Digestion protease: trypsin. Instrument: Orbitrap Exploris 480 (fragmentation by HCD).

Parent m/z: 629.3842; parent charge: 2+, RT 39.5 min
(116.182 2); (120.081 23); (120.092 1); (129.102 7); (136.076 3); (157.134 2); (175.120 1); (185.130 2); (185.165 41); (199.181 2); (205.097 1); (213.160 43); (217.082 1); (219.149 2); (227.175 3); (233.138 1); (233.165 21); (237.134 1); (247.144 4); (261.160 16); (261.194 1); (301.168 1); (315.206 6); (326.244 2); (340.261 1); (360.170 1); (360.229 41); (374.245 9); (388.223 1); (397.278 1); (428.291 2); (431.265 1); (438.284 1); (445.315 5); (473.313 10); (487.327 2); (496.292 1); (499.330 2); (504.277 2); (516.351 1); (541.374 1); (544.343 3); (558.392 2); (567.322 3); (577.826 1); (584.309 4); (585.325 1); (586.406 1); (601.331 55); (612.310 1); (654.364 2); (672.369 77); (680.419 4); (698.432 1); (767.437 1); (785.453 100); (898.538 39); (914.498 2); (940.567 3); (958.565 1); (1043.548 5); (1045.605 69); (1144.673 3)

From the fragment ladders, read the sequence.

Precursor at m/z 629.3842 and 2+, hence neutral mass 1256.754 Da.

y ions, from the C-terminus, starting at water plus a proton (19.018):
y(n) 504.277: +485.259 = a gap of unknown composition
y(n) 601.331: +97.054 = P
y(n) 672.369: +71.038 = A
y(n) 785.453: +113.084 = L/I
y(n) 898.538: +113.085 = L/I
y(n) 1045.605: +147.067 = F
y(n) 1144.673: +99.068 = V
From the end of the y ladder to the whole peptide (MH+): 113.09 = L/I

b series, reading in from the N-terminus, initial value a proton (1.007):
b2 213.160: +212.153 = a mass that would fit L/I + V
b3 360.229: +147.069 = F
b4 473.313: +113.084 = L/I

Together the steps give LVFLLAP{485.259}, with each open stretch written as its mass. Any L could be I.

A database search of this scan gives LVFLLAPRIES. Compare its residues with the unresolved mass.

485.259 = RIES (calculated 485.260)
Peptide mass: 1256.749 Da (calculated).

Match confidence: 99%
Marked peaks:
120.081,F immonium
157.134,internal-LA-CO
185.130,internal-LA
185.165,a2
199.181,internal-LL-CO
213.160,b2
217.082,y2-H2O
219.149,internal-VF-CO
227.175,internal-LL
233.165,internal-FL-CO
247.144,internal-VF
261.160,internal-FL
301.168,y5++
360.229,b3
374.245,internal-FLL
438.284,internal-LAPR
445.315,a4
473.313,b4
496.292,internal-PRIE
504.277,y4
584.309,y5-NH3
601.331,y5
654.364,y6-H2O
672.369,y6
767.437,y7-H2O
785.453,y7
898.538,y8
1045.605,y9
1144.673,y10